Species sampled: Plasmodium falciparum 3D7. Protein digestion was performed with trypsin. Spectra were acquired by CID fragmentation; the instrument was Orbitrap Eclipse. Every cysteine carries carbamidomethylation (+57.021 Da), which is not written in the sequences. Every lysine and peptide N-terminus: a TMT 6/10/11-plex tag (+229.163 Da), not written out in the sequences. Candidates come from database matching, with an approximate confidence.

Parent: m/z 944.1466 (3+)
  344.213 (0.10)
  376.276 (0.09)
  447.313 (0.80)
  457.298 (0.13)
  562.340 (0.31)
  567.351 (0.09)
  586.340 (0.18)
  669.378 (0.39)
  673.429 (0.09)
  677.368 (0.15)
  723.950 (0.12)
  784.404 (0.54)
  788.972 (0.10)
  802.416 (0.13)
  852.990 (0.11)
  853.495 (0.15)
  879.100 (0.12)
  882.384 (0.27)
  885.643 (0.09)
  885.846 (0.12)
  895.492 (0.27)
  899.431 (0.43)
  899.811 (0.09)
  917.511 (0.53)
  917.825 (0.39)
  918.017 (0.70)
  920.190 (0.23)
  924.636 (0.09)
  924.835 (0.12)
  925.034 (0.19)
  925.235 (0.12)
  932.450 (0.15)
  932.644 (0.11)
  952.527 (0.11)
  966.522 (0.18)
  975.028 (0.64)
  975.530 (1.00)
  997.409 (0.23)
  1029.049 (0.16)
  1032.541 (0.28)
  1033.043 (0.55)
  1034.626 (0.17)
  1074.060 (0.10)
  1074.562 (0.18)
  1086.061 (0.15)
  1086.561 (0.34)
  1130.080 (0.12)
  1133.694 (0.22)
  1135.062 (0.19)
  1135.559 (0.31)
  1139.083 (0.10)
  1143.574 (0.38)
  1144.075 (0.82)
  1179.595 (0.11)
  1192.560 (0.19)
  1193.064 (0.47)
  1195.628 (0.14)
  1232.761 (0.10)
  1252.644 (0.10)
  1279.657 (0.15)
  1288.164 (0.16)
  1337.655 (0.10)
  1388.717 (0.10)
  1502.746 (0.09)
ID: NIET[+79.9663]DDEEETLVVKDDAK
Match probability: 0.99
Modifications: phosphorylation on T4 | Formula: C109[13C]12H200N24[15N]3O47P | Precursor error: +1.4 ppm | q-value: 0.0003 | Source protein: Mature parasite-infected erythrocyte surface antigen (PF3D7_0500800, Q8I492) | Position in protein: 445-462 | Protein's organism: Plasmodium falciparum | Order not shown by the fragments: none
Explained peaks: 344.213 = b1; 376.276 = y1; 447.313 = y2; 457.298 = b2; 562.340 = y3; 567.351 = y6(2+); 586.340 = b3; 669.378 = b4-H3PO4; 673.429 = y8(2+); 677.368 = y4; 723.950 = y9(2+); 784.404 = b5-H3PO4; 852.990 = y11(2+); 853.495 = y11(2+) iso1; 882.384 = b5; 899.431 = b6-H3PO4; 917.511 = y12(2+); 918.017 = y12(2+) iso1; 966.522 = y13-NH3(2+); 975.028 = y13(2+); 975.530 = y13(2+) iso1; 997.409 = b6; 1032.541 = y14(2+); 1033.043 = y14(2+) iso1; 1034.626 = y5; 1074.060 = y15-H3PO4(2+); 1074.562 = y15-H3PO4(2+) iso1; 1086.061 = b15-H3PO4(2+); 1086.561 = b15-H3PO4(2+) iso1; 1133.694 = y6; 1143.574 = b16-H3PO4(2+); 1144.075 = b16-H3PO4(2+) iso1; 1192.560 = b16(2+); 1193.064 = b16(2+) iso1; 1232.761 = y7